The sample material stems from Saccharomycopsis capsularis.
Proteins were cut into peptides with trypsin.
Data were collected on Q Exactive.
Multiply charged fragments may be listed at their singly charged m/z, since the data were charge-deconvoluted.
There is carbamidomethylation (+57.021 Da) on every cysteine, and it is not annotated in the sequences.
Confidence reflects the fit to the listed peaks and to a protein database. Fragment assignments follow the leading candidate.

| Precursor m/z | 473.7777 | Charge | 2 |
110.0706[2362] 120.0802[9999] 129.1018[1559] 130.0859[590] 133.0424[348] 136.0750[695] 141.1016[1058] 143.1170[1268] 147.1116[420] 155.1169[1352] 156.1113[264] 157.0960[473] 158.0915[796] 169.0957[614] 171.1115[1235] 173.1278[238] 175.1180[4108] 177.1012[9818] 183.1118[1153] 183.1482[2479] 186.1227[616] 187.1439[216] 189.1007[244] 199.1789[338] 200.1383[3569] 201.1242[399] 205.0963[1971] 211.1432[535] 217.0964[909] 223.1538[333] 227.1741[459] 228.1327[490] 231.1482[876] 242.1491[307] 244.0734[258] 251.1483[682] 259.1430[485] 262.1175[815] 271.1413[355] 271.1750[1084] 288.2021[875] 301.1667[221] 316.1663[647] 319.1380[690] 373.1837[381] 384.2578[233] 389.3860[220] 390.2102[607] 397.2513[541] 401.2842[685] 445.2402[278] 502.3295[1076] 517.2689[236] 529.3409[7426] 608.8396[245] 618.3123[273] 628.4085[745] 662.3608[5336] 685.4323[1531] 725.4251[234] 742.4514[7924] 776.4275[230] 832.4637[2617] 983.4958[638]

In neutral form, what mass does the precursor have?
945.541 Da, i.e. (m/z − 1.00728) × 2.

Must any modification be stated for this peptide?
Negative.

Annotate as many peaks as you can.
imm F = 120.0802, internal GV-CO = 129.1018, internal GV = 157.0960, y1-NH3 = 158.0915, y1 = 175.1180, a2 = 177.1012, internal LL-CO = 199.1789, b2 = 205.0963, internal LL = 227.1741, internal VGA = 228.1327, internal GAL = 242.1491, b3 = 262.1175, y2-NH3 = 271.1750, y2 = 288.2021, b4 = 319.1380, y3-NH3 = 384.2578, y3 = 401.2842, y5 = 529.3409, y6 = 628.4085, y7 = 685.4323, y8-NH3 = 725.4251, y8 = 742.4514

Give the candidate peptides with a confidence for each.
1. GFGGVGALLR [very strong]

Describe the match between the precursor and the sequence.
Calc. m/z 473.7771, error +1.3 ppm.

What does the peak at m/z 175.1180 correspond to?
m/z 175.1180 = y1; the last residue (R), charge 1+.

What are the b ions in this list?
b2, b3 and b4.

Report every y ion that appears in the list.
y1, y2, y3, y5, y6, y7 and y8.